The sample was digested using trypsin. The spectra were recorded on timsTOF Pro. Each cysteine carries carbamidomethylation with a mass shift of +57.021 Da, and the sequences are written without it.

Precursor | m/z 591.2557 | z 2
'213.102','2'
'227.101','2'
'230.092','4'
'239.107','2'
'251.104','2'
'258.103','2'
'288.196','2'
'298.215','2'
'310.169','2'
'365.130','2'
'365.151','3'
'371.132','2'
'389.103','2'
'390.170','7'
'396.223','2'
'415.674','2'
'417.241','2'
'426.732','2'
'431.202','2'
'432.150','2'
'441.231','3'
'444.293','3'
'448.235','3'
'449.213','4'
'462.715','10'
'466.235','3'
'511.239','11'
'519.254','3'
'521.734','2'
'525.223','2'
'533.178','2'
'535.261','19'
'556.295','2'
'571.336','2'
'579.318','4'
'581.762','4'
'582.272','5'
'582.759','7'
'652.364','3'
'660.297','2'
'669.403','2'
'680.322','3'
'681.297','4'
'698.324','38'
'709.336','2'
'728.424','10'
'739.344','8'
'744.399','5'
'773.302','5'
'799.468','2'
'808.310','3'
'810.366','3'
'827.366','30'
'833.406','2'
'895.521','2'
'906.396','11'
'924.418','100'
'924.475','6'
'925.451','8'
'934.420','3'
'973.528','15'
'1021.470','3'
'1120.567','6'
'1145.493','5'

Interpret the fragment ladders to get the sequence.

The uncharged mass of the precursor at m/z 591.2557 (2+) is 1180.497 Da.

The y ions, taken from the C-terminus, build up from water plus a proton (19.018):
y ion 448.235: +429.217 = an unassigned stretch
y ion 535.261: +87.026 = S
y ion 698.324: +163.063 = Y
y ion 827.366: +129.042 = E
y ion 924.418: +97.052 = P
y ion 1021.470: +97.052 = P
What remains between the final y ion and the whole peptide (MH+)? 160.03 = C(+57.02)

Putting the steps together: CPPEYS[429.217 Da]. This is not a full sequence.

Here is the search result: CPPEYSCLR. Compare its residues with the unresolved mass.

Gap 429.217 -> C(+57.02)LR (429.216)
The whole peptide comes to 1180.501 Da, against 1180.497 measured.

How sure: 99%
Explained peaks:
mz,ion
924.418,y7
698.324,y5
827.366,y6
535.261,y4
511.239,y8²⁺
462.715,y7²⁺
681.297,y5-NH3
230.092,a2
448.235,y3
1021.470,y8
431.202,y3-NH3
227.101,int PE